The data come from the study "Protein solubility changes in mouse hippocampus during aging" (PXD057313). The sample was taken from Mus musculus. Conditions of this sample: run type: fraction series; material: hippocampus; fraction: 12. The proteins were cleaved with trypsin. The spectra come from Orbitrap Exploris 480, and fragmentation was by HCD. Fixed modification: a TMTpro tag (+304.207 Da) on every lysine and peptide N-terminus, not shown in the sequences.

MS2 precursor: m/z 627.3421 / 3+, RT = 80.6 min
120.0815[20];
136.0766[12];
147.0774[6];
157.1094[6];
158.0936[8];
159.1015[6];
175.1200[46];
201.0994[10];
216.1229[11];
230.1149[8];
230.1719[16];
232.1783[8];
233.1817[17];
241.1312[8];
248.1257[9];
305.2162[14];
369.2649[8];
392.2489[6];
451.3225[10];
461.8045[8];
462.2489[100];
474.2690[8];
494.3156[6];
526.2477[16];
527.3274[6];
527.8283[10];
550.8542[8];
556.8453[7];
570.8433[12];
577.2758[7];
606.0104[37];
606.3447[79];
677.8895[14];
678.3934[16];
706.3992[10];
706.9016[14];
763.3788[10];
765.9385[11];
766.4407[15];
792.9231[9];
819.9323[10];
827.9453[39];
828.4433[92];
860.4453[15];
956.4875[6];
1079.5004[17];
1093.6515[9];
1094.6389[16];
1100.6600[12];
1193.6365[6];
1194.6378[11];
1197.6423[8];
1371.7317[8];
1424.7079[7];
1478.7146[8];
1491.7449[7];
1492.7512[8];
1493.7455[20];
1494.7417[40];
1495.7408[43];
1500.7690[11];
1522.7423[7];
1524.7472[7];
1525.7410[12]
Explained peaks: [(120.0815, "immonium F"), (157.1094, "y1-H2O"), (158.0936, "y1-NH3"), (175.1200, "y1"), (305.2162, "whole tag"), (369.2649, "b1²⁺"), (461.8045, "b3²⁺"), (462.2489, "y4-CH4SO"), (526.2477, "y4"), (527.3274, "b4²⁺"), (570.8433, "b5²⁺"), (577.2758, "y5-CH4SO"), (606.0104, "prec-CH4SO³⁺"), (606.3447, "prec-CH4SO³⁺ M+1"), (677.8895, "b7²⁺"), (678.3934, "b7²⁺ M+1"), (706.3992, "b8²⁺"), (706.9016, "b8²⁺ M+1"), (763.3788, "y7-CH4SO"), (1079.5004, "y10-CH4SO")]
Assignment: KGQMSVDGFM(ox)R (confidence 90%)
Chemical formula: C68[13C]14H136N18[15N]4O23S2; Precursor error: +5.5 ppm; Backbone bonds with an ion: 7 of 10; Order taken from the database: G2-Q3, V6-D7, F9-M10